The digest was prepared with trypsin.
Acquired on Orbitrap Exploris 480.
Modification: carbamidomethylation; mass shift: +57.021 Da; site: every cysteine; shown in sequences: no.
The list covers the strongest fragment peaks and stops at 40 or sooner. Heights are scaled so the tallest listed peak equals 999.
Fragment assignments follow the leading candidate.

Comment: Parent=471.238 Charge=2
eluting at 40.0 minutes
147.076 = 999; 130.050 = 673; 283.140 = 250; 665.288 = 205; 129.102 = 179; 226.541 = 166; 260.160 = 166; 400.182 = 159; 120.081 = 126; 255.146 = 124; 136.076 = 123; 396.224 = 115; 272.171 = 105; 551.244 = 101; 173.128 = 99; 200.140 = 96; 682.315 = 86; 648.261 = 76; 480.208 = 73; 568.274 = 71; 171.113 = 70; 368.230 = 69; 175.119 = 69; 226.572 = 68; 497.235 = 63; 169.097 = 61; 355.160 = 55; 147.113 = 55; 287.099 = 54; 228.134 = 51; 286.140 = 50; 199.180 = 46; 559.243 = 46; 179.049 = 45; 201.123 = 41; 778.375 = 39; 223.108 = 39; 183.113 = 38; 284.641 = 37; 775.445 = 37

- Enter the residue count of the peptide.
  Residues: 9.

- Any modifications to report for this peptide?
  No modifications to list.

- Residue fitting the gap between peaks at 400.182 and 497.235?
  Measured gap 97.053 versus residue mass 97.053: a match to proline (P).

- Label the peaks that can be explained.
  147.076: y1, 130.050: y1-NH3, 283.140: NPA internal, 665.288: b7-NH3, 260.160: y2, 400.182: b4, 396.224: PANI internal, 551.244: b6-NH3, 200.140: NI-CO internal, 682.315: b7, 480.208: b5-NH3, 568.274: b6, 171.113: b2, 497.235: b5, 169.097: PA internal, 287.099: GDN internal, 228.134: NI internal, 286.140: b3, 778.375: b8-NH3

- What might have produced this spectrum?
  LGDNPANIQ
Est. probability: 0.99